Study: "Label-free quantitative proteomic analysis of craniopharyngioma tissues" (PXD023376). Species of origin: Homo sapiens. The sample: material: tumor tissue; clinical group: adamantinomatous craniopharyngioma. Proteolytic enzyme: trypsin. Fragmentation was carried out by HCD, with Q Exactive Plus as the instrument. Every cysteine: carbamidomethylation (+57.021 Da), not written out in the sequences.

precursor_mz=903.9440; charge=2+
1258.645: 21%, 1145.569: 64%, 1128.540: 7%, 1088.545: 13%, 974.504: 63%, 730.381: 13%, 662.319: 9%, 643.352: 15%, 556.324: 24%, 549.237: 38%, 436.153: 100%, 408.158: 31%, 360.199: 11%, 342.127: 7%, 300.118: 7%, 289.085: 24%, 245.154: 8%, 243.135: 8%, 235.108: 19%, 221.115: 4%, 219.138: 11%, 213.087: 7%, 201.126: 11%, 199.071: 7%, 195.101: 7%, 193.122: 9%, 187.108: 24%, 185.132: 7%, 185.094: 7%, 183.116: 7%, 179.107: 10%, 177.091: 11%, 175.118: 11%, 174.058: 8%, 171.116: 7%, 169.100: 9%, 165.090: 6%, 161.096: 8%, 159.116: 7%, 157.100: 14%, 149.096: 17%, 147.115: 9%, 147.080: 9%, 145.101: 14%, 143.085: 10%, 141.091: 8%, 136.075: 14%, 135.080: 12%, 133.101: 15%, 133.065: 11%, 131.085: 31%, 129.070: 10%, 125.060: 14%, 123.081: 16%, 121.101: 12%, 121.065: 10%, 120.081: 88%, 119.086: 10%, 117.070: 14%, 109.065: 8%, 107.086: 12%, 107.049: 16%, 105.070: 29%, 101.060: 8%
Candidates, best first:
1. (+42.01)-MDFLLGNPFSSPVGQR (99%)
Modified residues: acetylation on the N-terminus
Formula: C81H123N21O24S
Monoisotopic mass: 1805.8771 Da
Mass error: -2.0 ppm
Matched intensity: 52%
Bonds covered: 12 of 15
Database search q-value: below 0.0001
From protein: Target of Myb1 membrane trafficking protein (TOM1, O60784)
Residues: 1-16
Measured neutral mass: 1805.873 Da
Residues the ladder does not order: P8-F9, P12-V13, G14-Q15
Peak identities: 175.118 (y(1)), 360.199 (y(3)), 556.324 (y(5)), 643.352 (y(6)), 730.381 (y(7)), 974.504 (y(9)), 1088.545 (y(10)), 1145.569 (y(11)), 1258.645 (y(12)), 174.058 (b(1)), 289.085 (b(2)), 436.153 (b(3)), 549.237 (b(4)), 662.319 (b(5)), 1128.540 (y(11)-NH3), 408.158 (a(3)), 235.108 (internal FS), 120.081 (imm F)